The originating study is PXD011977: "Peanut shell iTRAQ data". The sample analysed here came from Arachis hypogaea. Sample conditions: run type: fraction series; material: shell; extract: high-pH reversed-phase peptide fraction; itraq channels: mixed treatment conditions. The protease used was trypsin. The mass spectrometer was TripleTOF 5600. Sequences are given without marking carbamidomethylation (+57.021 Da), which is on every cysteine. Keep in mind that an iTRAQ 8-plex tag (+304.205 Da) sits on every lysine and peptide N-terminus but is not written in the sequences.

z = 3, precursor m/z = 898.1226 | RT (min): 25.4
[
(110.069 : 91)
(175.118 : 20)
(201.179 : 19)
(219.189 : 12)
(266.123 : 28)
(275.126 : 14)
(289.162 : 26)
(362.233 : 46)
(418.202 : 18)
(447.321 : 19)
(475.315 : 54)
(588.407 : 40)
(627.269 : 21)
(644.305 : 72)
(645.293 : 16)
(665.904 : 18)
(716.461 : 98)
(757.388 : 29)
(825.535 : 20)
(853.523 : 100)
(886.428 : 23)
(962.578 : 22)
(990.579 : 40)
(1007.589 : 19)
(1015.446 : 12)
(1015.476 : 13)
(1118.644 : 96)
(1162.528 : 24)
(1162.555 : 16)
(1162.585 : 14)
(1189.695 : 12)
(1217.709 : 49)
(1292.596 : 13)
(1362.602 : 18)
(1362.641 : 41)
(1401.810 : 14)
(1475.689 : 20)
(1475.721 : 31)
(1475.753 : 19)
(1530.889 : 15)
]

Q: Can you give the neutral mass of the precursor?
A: Result 2691.346 Da; calc: (m/z − 1.00728) × 3.

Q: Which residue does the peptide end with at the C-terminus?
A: Arginine [R].

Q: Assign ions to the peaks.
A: 110.069: immonium H, 175.118: y1, 266.123: int. QH, 275.126: int. HH, 289.162: y2, 362.233: b1, 418.202: y3, 447.321: a2, 475.315: b2, 588.407: b3, 627.269: y5-NH3, 644.305: y5, 665.904: b9++, 716.461: b4, 757.388: y6, 853.523: b5, 886.428: y7, 990.579: b6, 1015.476: y8, 1118.644: b7, 1162.528: y9, 1217.709: b8, 1362.602: y11, 1401.810: b10, 1475.689: y12, 1530.889: b11

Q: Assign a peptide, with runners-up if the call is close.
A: GILQHHQVIAEFEEIPEENR [almost certain, 99%]

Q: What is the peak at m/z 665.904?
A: The m/z 665.904 peak is b9++, meaning the first 9 residues (GILQHHQVI), charge 2+.